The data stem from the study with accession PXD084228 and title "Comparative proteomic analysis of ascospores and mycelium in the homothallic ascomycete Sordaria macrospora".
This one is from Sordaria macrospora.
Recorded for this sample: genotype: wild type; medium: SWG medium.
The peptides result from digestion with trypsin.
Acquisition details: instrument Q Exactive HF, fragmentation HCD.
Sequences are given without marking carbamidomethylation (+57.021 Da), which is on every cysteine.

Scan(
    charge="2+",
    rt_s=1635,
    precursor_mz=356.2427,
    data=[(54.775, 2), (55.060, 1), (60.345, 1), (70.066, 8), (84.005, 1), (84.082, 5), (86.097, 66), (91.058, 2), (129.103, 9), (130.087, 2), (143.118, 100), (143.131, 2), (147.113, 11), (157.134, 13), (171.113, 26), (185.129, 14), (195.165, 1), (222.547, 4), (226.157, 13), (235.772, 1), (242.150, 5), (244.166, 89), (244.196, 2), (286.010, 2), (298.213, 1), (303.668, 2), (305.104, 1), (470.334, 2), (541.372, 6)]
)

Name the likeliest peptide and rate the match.
GLAIIPK (confidence 95%)

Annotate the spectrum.
70.066: imm(P) | 84.082: imm(K-NH3) | 86.097: imm(L/I) | 129.103: y1-H2O | 130.087: y1-NH3 | 143.118: a2 | 147.113: y1 | 157.134: int LA-CO | 171.113: b2 | 185.129: int LA | 226.157: y2-H2O | 242.150: b3 | 244.166: y2 | 298.213: int LAI | 470.334: y4 | 541.372: y5

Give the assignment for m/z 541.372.
The signal at m/z 541.372 is annotated y5: the last 5 residues (AIIPK), charge 1+.

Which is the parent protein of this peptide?
NADP-dependent oxidoreductase domain-containing protein (SMACR_04649, A0A8S8ZGR5), residues 376 to 382.

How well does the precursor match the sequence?
theoretical_mz=356.2418; error=+2.5 ppm.

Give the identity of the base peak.
m/z 143.118 is a2: the first 2 residues (GL), charge 1+, minus CO.